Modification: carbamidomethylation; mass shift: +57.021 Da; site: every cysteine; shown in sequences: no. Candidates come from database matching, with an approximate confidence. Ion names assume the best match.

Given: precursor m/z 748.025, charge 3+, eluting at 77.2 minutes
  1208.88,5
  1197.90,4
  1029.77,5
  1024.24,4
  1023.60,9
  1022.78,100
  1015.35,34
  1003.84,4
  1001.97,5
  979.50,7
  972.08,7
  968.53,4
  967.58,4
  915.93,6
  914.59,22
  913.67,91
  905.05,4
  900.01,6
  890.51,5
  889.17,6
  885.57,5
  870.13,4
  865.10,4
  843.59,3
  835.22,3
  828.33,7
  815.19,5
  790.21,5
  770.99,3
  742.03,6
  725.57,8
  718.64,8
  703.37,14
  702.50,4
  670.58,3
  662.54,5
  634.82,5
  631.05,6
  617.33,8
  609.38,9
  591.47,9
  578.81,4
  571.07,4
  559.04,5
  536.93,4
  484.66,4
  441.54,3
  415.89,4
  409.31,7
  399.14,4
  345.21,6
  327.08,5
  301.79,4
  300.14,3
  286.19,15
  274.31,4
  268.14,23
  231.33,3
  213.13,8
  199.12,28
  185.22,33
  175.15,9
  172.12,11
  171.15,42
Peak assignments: a2 = 171.15, y1 = 175.15, b2 = 199.12, b3-H2O = 268.14, b3 = 286.19, y3 = 409.31, y14 3+ = 609.38, y13 2+ = 865.10, y14 2+ = 913.67, y16 2+ = 1022.78
Call: VVSMPSWELFERQDEAYR
Chance of being right: 0.99
Alternatives: none found
Modified residues: none; Chemical formula: C100H148N26O31S; Theoretical neutral mass: 2241.0525 Da; Backbone bonds with an ion: 6 of 17; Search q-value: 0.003; Protein match: Transketolase (tkt, A0AAX3WE77); Protein positions: 603-620; Protein's organism: Methylorubrum extorquens; Stretches of unproven order: S6-E15, A16-Y17

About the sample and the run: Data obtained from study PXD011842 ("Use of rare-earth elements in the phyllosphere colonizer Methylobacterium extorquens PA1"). In terms of species, the sample is from Methylorubrum extorquens PA1. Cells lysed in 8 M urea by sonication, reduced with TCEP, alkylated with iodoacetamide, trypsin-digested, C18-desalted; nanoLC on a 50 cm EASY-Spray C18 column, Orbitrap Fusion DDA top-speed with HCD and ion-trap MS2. The sample: strain: PA1; material: bacterial cells. The protein sample was treated with trypsin for digestion. MS instrument: Orbitrap Fusion | fragmentation: HCD. Expect fragment mass errors of up to 0.5 m/z.